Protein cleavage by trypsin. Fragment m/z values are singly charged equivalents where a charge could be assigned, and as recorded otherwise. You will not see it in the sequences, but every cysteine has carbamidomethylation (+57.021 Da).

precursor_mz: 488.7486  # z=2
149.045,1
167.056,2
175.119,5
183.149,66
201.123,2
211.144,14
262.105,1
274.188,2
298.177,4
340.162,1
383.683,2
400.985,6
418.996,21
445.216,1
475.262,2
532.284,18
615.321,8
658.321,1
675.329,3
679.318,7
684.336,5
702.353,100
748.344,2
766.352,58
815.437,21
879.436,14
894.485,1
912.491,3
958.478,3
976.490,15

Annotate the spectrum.
y1 at 175.12, y2 at 274.19, y4 at 475.26, y5 at 532.28, y6 at 679.32, y6^2 at 340.16, y7 at 766.35, y7^2 at 383.68, y8 at 879.44, b2 at 211.14, b3 at 298.18, b4 at 445.22, y6-CH4SO at 615.32, y7-CH4SO at 702.35, y7-H2O at 748.34, y8-CH4SO at 815.44, a2 at 183.15, parent at 976.49, internal IS at 201.12

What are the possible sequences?
PISM(ox)GSNVR
Confidence: 99%

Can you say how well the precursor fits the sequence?
The error is +1.9 ppm, given a calculated m/z of 488.7477.

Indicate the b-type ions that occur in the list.
b2, b3 and b4.

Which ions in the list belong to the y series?
y1, y2, y4, y5, y6, y7 and y8.

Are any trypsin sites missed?
No missed sites.